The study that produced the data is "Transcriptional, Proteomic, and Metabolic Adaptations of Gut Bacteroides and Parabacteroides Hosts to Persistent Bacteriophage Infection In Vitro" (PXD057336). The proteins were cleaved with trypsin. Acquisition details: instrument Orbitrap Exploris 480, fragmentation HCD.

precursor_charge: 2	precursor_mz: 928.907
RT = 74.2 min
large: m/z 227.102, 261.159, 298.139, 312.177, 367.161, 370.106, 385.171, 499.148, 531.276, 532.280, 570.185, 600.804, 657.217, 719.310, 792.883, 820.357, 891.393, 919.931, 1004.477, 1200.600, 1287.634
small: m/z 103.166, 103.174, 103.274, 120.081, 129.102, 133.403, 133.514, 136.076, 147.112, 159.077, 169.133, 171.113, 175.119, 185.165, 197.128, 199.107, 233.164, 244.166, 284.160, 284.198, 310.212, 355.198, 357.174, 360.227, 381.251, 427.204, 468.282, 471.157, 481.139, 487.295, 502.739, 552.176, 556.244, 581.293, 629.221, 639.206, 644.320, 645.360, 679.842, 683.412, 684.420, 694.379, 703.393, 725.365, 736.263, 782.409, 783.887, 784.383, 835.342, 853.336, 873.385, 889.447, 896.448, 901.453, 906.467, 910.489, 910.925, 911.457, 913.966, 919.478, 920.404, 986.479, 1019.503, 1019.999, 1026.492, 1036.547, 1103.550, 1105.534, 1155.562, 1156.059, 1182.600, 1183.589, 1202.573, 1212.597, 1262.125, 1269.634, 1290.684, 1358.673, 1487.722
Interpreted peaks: 175.119 = y1 | 312.177 = y2 | 427.204 = y3 | 556.244 = y4 | 719.310 = y5 | 820.357 = y6 | 891.393 = y7 | 1004.477 = y8 | 502.739 = y8^2+ | 1103.550 = y9 | 1200.600 = y10 | 600.804 = y10^2+ | 1287.634 = y11 | 644.320 = y11^2+ | 1358.673 = y12 | 679.842 = y12^2+ | 1487.722 = y13 | 792.883 = y14^2+ | 370.106 = b3 | 499.148 = b4 | 570.185 = b5 | 657.217 = b6 | 853.336 = b8 | 873.385 = y7-H2O | 783.887 = y14-H2O^2+ | 481.139 = b4-H2O | 552.176 = b5-H2O | 639.206 = b6-H2O | 736.263 = b7-H2O | 471.157 = a4 | 629.221 = a6 | 159.077 = internal AS | 169.133 = internal PV-CO | 197.128 = internal PV | 199.107 = internal EP-CO | 227.102 = internal EP | 284.160 = internal SPV | 284.198 = internal VIA | 298.139 = internal PEA | 310.212 = internal PVI | 355.198 = internal ASPV | 381.251 = internal PVIA | 385.171 = internal PEAS | 581.293 = internal PEASPV | 645.360 = internal PVIATY | 136.076 = imm Y | 784.383 = y14-H2O^2+ iso1
Peptide: C[+39.9949]EPEASPVIATYEDHR - likely, 75%
Measured neutral mass: 1855.799 Da